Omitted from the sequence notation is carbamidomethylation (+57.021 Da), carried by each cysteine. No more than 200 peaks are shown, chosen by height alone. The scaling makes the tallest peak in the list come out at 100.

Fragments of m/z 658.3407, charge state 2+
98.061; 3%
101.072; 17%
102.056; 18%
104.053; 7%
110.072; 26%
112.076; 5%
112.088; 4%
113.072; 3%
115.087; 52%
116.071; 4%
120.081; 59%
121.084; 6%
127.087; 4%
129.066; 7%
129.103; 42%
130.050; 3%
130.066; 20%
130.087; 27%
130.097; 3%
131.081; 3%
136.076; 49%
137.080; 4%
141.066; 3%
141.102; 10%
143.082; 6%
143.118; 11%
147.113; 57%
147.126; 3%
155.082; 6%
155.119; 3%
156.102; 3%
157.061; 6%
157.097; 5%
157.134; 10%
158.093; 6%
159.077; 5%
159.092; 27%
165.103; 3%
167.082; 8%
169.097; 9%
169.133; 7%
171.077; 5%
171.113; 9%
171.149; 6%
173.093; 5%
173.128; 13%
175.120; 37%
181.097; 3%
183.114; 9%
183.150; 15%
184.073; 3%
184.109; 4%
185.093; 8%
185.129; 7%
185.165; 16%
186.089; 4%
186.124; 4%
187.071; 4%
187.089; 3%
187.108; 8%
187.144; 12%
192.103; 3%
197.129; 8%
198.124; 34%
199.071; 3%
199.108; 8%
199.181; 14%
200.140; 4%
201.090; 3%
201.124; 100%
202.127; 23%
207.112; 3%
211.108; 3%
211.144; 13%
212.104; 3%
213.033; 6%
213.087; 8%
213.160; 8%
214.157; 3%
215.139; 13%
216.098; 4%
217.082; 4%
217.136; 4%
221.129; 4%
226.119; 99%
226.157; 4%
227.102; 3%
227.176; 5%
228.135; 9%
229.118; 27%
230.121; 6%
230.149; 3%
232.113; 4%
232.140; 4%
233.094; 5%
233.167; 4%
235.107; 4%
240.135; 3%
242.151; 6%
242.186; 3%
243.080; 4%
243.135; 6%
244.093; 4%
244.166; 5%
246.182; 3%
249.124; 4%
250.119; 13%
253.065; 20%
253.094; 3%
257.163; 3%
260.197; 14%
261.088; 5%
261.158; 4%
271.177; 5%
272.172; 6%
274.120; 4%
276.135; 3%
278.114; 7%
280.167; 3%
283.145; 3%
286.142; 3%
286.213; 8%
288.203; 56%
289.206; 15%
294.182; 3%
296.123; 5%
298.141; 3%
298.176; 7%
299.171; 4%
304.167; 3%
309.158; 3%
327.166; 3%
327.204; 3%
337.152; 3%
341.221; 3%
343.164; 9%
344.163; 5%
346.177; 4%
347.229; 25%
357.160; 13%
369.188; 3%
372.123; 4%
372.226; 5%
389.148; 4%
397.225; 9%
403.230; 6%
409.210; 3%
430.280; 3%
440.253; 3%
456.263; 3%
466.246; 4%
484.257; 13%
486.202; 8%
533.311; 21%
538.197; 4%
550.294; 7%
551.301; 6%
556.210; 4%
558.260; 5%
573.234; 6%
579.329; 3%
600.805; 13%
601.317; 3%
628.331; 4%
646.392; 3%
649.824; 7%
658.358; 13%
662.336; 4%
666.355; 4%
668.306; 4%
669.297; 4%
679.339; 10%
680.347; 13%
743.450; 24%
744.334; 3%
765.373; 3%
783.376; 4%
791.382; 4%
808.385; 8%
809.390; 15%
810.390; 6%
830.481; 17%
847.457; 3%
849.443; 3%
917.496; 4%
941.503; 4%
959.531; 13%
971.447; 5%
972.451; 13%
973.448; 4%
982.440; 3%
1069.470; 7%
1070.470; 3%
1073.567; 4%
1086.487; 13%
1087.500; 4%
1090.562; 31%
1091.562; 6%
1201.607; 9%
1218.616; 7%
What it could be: {"PQMESPLWSIK": "very strong, 99%"}
Mods: none; Formula: C60H94N14O17S; Protein match: IgGFc_binding domain-containing protein (C12D12.1, H2KYQ3); Position in protein: 304-314; Organism: Caenorhabditis elegans; Residues whose order the peaks leave open: none
Annotation: y1 (147.113) | y2 (260.197) | y3 (347.229) | y4 (533.311) | y5 (646.392) | y6 (743.450) | y6 2+ (372.226) | y7 (830.481) | y9 (1090.562) | y10 (1218.616) | b2 (226.119) | b3 (357.160) | b4 (486.202) | b5 (573.234) | b7 (783.376) | y1-H2O (129.103) | y1-NH3 (130.087) | y2-H2O (242.186) | y8-H2O (941.503) | y10-H2O 2+ (600.805) | b5-NH3 (556.210) | a2 (198.124) | precursor-NH3 2+ (649.824) | int SPL-H2O (280.167) | int SPL (298.176) | int QME (389.148) | int PLW (397.225) | int SPLW (484.257) | immonium Q (101.072) | immonium E (102.056) | immonium M (104.053) | immonium W (159.092) | y9 13C (1091.562)

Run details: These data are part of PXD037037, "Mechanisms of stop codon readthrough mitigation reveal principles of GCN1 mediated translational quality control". The study covers Caenorhabditis elegans and Homo sapiens. Digestion protease: trypsin. Tandem mass spectra were obtained on Q Exactive HF by means of HCD fragmentation.